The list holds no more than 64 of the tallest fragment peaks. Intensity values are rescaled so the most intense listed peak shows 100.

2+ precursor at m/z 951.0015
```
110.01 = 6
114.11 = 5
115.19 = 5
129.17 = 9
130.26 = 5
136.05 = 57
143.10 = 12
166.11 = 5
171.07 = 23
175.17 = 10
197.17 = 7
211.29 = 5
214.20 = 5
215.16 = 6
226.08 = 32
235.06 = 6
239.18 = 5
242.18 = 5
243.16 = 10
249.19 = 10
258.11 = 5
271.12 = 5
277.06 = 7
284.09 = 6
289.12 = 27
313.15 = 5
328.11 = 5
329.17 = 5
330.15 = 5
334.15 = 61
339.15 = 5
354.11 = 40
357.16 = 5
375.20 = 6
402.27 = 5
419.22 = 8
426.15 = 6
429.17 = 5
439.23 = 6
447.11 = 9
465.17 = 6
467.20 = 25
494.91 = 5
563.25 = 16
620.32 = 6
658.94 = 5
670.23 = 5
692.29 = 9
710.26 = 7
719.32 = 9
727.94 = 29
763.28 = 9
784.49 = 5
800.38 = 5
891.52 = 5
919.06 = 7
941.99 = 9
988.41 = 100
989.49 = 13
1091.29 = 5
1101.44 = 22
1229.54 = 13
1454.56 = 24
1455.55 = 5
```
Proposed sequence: VAYLPQQLPQAEGMTVR (prob. 99%)
Molecular formula: C84H137N23O25S
Theoretical neutral mass: 1899.9877 Da
Backbone bonds with an ion: 11 of 16
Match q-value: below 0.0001
Matched peaks:
```
110.01 = 6 [?]
114.11 = 5 [?]
115.19 = 5 [?]
129.17 = 9 [?]
130.26 = 5 [?]
136.05 = 57 [imm. Y]
143.10 = 12 [a2]
166.11 = 5 [?]
171.07 = 23 [b2]
175.17 = 10 [y1]
197.17 = 7 [?]
211.29 = 5 [?]
214.20 = 5 [?]
215.16 = 6 [?]
226.08 = 32 [?]
235.06 = 6 [?]
239.18 = 5 [?]
242.18 = 5 [?]
243.16 = 10 [?]
249.19 = 10 [?]
258.11 = 5 [?]
271.12 = 5 [?]
277.06 = 7 [?]
284.09 = 6 [?]
289.12 = 27 [?]
313.15 = 5 [?]
328.11 = 5 [?]
329.17 = 5 [?]
330.15 = 5 [?]
334.15 = 61 [b3]
339.15 = 5 [?]
354.11 = 40 [?]
357.16 = 5 [y3-H2O]
375.20 = 6 [y3]
402.27 = 5 [?]
419.22 = 8 [a4]
426.15 = 6 [?]
429.17 = 5 [b4-H2O]
439.23 = 6 [?]
447.11 = 9 [b4]
465.17 = 6 [?]
467.20 = 25 [?]
494.91 = 5 [y9++]
563.25 = 16 [y5]
620.32 = 6 [?]
658.94 = 5 [?]
670.23 = 5 [?]
692.29 = 9 [y6]
710.26 = 7 [?]
719.32 = 9 [y13-H2O++ or y13-NH3++]
727.94 = 29 [y13++]
763.28 = 9 [y7]
784.49 = 5 [y14++]
800.38 = 5 [b7]
891.52 = 5 [?]
919.06 = 7 [?]
941.99 = 9 [precursor-H2O++]
988.41 = 100 [y9]
989.49 = 13 [y9 M+1]
1091.29 = 5 [?]
1101.44 = 22 [y10]
1229.54 = 13 [y11]
1454.56 = 24 [y13]
1455.55 = 5 [y13 M+1]
```

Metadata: In terms of species, the sample is from Salmonella phage SPN3US. The sample: material: cells; medium: M9CA medium with glucose. The protease here was trypsin. Data acquired on Orbitrap Fusion Lumos. The fragment scans are low resolution (about ±0.5 m/z).